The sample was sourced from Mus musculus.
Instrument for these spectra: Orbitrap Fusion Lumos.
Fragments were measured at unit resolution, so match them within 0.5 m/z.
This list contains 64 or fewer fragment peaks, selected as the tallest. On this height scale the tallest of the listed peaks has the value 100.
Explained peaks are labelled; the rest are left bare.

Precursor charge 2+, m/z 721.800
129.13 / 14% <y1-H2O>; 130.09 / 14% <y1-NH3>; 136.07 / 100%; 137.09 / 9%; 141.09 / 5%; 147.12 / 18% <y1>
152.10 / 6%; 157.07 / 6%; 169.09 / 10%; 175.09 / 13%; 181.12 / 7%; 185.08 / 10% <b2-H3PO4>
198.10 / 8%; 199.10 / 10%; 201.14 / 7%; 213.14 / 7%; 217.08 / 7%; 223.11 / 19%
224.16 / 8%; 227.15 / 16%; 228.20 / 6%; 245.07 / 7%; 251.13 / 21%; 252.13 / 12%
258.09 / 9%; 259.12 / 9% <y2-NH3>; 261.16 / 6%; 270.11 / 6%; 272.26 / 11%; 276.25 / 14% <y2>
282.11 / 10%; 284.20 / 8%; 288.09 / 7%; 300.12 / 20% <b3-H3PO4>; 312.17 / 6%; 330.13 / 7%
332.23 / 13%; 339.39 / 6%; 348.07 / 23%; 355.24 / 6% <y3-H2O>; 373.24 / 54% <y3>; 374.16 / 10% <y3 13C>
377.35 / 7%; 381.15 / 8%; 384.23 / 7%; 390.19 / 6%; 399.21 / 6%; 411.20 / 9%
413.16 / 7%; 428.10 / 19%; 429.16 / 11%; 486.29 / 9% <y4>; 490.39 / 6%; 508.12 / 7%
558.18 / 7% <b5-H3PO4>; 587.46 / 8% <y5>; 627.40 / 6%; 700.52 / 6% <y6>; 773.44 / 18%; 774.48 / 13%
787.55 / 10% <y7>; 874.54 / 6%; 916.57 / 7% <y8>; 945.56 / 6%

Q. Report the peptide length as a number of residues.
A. A total of 12 residues.

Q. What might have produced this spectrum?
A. S[Phospho]DDEESLTLPEK 98%